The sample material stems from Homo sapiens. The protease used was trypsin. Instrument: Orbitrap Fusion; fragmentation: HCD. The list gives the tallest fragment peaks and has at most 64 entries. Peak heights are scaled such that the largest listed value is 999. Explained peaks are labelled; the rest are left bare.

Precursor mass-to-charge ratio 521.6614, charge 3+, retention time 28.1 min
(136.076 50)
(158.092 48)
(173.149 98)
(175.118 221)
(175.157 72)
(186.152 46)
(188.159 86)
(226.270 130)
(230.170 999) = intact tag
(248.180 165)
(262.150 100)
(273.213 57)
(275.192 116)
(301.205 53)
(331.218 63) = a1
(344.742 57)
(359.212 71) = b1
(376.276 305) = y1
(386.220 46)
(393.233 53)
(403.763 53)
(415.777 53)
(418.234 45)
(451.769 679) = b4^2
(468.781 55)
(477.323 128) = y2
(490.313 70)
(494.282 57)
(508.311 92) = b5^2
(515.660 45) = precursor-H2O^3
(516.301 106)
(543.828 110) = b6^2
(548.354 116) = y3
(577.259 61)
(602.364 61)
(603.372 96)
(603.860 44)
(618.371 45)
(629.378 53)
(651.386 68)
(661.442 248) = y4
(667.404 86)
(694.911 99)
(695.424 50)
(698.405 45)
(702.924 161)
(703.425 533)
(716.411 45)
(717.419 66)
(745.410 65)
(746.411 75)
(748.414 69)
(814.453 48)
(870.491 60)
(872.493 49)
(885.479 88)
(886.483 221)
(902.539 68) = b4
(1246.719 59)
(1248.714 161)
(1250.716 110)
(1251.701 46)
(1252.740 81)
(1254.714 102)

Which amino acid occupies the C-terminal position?
Lysine [K].

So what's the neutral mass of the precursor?
Result 1561.962 Da; calc: (m/z − 1.00728) × 3.

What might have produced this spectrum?
(+229.16)-EK(+229.16)ADLATK(+229.16)
Est. probability: 99%

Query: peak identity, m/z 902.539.
Identity of m/z 902.539: b4 - the first 4 residues (EKAD), charge 1+.

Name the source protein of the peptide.
Nucleolar MIF4G domain-containing protein 1 (NOM1, Q5C9Z4), residues 843 to 850.

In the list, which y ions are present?
y1, y2, y3 and y4.